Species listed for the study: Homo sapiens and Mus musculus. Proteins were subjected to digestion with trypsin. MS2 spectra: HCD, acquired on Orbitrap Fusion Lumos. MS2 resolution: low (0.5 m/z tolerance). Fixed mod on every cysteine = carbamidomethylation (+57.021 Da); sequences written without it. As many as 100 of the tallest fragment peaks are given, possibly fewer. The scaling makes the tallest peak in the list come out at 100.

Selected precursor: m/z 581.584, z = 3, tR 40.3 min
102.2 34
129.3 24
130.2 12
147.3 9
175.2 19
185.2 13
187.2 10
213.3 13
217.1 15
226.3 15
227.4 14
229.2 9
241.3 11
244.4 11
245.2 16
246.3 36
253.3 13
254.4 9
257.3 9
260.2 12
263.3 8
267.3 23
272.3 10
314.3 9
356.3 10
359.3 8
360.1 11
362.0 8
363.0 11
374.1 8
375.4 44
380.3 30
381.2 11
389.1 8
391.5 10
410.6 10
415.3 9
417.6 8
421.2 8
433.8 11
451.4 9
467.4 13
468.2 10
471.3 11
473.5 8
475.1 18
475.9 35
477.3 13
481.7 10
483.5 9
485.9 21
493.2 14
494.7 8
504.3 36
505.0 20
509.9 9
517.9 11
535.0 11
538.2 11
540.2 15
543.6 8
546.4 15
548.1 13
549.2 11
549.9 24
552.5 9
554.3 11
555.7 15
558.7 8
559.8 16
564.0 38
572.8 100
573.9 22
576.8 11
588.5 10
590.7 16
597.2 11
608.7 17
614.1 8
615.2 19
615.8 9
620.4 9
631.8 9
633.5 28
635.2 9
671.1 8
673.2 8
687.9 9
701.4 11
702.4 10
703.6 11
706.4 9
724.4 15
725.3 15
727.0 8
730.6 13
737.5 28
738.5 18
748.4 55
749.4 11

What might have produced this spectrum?
EHLLDEEEDEEEAR
P(correct): 99%

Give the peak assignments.
102.2 [a1], 175.2 [y1], 246.3 [y2], 267.3 [b2], 375.4 [y3], 380.3 [b3], 381.2 [b3 isotope], 433.8 [b7++], 494.7 [y8-H2O++], 504.3 [y4], 620.4 [b10++], 633.5 [y5], 737.5 [b6], 748.4 [y6]

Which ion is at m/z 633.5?
Peak m/z 633.5 -> y5: the last 5 residues (EEEAR), charge 1+.